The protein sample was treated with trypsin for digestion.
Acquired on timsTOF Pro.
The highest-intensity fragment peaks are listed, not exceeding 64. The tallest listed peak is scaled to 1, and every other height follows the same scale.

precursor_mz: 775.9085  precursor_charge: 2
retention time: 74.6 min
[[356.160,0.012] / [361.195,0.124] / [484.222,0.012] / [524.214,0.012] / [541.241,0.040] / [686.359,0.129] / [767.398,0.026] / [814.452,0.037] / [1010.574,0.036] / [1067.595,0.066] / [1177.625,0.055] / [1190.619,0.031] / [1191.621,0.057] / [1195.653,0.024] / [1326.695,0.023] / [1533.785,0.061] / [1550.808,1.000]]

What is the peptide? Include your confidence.
- [Gln->pyro-Glu]-QLMQGPVKPLDWR, secure

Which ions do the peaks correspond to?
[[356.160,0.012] b3 / [361.195,0.124] y2 / [484.222,0.012] b4 / [524.214,0.012] b5-NH3 / [541.241,0.040] b5 / [686.359,0.129] y5 / [767.398,0.026] precursor-NH3²⁺ / [814.452,0.037] y6 / [1010.574,0.036] y8 / [1067.595,0.066] y9 / [1177.625,0.055] ? / [1190.619,0.031] b11 / [1191.621,0.057] ? / [1195.653,0.024] y10 / [1326.695,0.023] y11 / [1533.785,0.061] ? / [1550.808,1.000] precursor]

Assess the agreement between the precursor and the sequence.
Using the theoretical m/z of 775.9110, one obtains an error of -3.3 ppm.